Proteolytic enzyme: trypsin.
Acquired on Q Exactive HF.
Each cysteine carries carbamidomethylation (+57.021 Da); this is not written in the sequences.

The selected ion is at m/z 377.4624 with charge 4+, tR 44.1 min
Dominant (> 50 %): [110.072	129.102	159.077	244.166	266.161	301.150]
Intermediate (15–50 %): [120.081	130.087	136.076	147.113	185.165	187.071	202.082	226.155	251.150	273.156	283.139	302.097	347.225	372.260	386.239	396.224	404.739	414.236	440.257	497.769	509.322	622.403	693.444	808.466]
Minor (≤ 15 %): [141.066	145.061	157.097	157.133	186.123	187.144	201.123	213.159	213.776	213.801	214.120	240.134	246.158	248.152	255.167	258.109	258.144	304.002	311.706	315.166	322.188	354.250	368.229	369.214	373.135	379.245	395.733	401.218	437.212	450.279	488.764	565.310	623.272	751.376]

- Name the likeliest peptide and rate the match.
  * VLSGGVDAN[Deamidated]ALHKPK (prob. 0.99)

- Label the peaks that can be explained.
  immonium H at 110.072; y1-18 at 129.102; y1-17 at 130.087; y1 at 147.113; a2 at 185.165; SGG internal at 202.082; b2 at 213.159; GGV internal at 214.120; y2-18 at 226.155; LSG-18 internal at 240.134; y2 at 244.166; y4^2 at 255.167; AN[Deamidated]A internal at 258.109; LSG internal at 258.144; SGGV internal at 301.150; DAN[Deamidated] internal at 302.097; y5^2 at 311.706; LSGG internal at 315.166; ALH internal at 322.188; y6^2 at 347.225; y3-18 at 354.250; y3 at 372.260; DAN[Deamidated]A internal at 373.135; LHK internal at 379.245; a5 at 386.239; b5-18 at 396.224; y7^2 at 404.739; b5 at 414.236; N[Deamidated]ALH internal at 437.212; y8^2 at 440.257; y9-18^2 at 488.764; y9^2 at 497.769; y4 at 509.322; y5 at 622.403; y6 at 693.444; y7 at 808.466

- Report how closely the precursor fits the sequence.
  The calculated m/z equals 377.4623; accordingly, the error equals +0.2 ppm.

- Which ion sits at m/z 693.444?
  The signal at m/z 693.444 is annotated y6: the last 6 residues (ALHKPK), charge 1+.

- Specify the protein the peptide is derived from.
  Transcription termination factor Rho (rho, A0AAI8QH47), residues 294 to 308.

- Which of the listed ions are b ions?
  b2 and b5.